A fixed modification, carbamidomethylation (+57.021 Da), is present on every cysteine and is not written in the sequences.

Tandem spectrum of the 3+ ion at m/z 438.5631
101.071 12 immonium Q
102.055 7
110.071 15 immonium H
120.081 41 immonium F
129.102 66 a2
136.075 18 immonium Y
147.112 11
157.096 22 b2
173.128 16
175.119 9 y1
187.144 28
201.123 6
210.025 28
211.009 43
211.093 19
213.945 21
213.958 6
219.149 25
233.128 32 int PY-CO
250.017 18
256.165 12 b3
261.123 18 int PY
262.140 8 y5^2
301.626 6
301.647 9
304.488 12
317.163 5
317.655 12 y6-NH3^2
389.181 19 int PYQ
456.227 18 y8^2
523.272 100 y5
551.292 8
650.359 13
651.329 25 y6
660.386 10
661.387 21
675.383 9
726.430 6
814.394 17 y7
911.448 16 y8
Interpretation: GVVFPYQPHGGR (firm, 99%)
PTMs: none; Elemental formula: C61H88N18O15; Precursor mass error: -0.1 ppm; Bonds covered: 7 of 11; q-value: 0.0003; Measured neutral mass: 1312.667 Da; Residues whose order the peaks leave open: G1-V2, P8-G11

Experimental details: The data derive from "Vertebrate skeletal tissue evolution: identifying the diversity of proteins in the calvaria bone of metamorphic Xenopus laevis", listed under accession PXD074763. Sample species: Xenopus laevis. Stage NF60 calvaria cleaned with collagenase/trypsin and dried, chondroitinase-treated, then extracted sequentially with 4 M guanidine (E1) and 0.5 M EDTA (E2). SP3 cleanup and trypsin digestion, reversed-phase nanoLC on UltiMate 3000 with Q Exactive HF-X, HCD. Sample conditions: material: calvaria bone (frontoparietal); time: stage NF60 (metamorphic tadpole). Protein cleavage by trypsin. Acquisition instrument: Q Exactive HF-X. Fragments with a clear isotope pattern were recalculated as singly charged ions.